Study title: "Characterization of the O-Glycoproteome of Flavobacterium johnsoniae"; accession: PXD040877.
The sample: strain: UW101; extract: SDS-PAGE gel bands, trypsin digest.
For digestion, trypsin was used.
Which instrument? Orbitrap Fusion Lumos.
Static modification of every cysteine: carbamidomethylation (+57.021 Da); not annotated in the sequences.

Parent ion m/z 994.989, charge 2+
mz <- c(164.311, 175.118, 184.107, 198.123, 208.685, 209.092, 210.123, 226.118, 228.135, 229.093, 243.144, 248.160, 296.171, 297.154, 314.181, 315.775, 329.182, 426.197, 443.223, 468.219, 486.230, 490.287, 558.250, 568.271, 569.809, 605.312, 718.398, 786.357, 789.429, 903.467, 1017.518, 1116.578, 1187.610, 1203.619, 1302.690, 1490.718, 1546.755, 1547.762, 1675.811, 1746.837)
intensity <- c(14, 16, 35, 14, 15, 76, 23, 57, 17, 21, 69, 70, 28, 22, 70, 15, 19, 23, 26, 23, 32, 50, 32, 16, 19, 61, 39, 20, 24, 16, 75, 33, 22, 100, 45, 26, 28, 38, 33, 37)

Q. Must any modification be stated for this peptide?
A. No reportable modification.

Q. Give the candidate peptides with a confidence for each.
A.
1. NKAEDEVSVNNAIDEITK 99%

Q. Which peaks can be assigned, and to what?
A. y11 1203.62, y9 1017.52, y2 248.16, b3 314.18, b2 243.14, y5 605.31, b2-NH3 226.12, y4 490.29, y12 1302.69, y6 718.40, y14 M+1 1547.76, y16 1746.84, y15 1675.81, y10 1116.58, b5 558.25, y14 1546.76, b3-H2O 296.17, b4 443.22, y7 789.43, b4-NH3 426.20, b3-NH3 297.15, internal NN 229.09, b7 786.36, internal KAE 329.18, y8 903.47

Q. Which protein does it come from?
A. histidine kinase (Fjoh_0637, A5FM98), residues 132 to 149.